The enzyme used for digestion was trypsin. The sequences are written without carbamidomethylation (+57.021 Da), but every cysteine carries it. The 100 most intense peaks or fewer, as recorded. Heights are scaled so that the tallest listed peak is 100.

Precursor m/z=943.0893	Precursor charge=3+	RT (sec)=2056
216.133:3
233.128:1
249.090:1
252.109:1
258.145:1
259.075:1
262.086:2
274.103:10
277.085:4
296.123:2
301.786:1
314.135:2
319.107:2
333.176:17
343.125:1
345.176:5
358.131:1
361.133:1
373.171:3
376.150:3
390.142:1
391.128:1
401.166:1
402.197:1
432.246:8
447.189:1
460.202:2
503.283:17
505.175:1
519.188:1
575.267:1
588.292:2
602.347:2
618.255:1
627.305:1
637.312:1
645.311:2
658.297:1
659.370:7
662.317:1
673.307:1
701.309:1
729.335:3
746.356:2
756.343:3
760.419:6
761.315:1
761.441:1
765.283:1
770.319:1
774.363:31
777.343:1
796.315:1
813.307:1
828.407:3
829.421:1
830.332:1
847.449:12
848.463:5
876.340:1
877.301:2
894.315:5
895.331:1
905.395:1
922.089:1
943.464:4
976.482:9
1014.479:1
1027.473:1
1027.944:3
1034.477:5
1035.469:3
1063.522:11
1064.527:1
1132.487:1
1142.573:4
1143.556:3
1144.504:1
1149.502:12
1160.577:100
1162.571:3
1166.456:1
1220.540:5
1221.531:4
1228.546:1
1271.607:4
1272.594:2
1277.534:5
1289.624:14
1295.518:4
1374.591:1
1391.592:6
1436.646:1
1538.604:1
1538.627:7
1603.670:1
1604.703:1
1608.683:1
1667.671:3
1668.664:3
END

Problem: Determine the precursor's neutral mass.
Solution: It is 2826.246 Da, since (m/z − 1.00728) × 3 gives that value.

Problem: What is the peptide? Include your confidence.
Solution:
1) TGDVSKGEPYDAGNM[+15.9949]EPSESTGVAVGEK, confident

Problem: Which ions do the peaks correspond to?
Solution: 216.13: internal-SK, 249.09: internal-M[+15.9949]E-CO, 258.15: y2-H2O, 259.08: internal-M[+15.9949]E-H2O, 262.09: internal-NM[+15.9949], 274.10: b3, 277.09: internal-M[+15.9949]E, 296.12: internal-EPS-H2O, 314.14: internal-EPS, 319.11: internal-GNM[+15.9949], 333.18: y3, 345.18: a4, 373.17: b4, 376.15: internal-PYD, 390.14: internal-AGNM[+15.9949], 391.13: internal-NM[+15.9949]E, 401.17: internal-PSES, 402.20: internal-SKGE, 432.25: y4, 447.19: internal-GEPY, 460.20: b5, 503.28: y5, 588.29: b6, 602.35: y6, 627.31: b7-H2O, 645.31: b7, 659.37: y7, 756.34: b8-H2O, 760.42: y8, 761.32: b15-NH3++, 774.36: b8, 847.45: y9, 976.48: y10, 1034.48: b10, 1063.52: y11, 1064.53: y11 iso1, 1132.49: b11-NH3, 1142.57: y12-H2O, 1143.56: y12-NH3, 1149.50: b11, 1160.58: y12, 1220.54: b12, 1271.61: y13-H2O, 1272.59: y13-NH3, 1289.62: y13, 1374.59: b14-NH3, 1391.59: b14, 1436.65: y14, 1538.63: b15, 1667.67: b16, 1668.66: b16 iso1

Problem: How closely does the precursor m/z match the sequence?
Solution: The theoretical value, m/z 943.0907, yields a relative error of -1.4 ppm.

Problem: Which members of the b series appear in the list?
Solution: b3, b4, b5, b6, b7, b8, b10, b11, b12, b14, b15 and b16.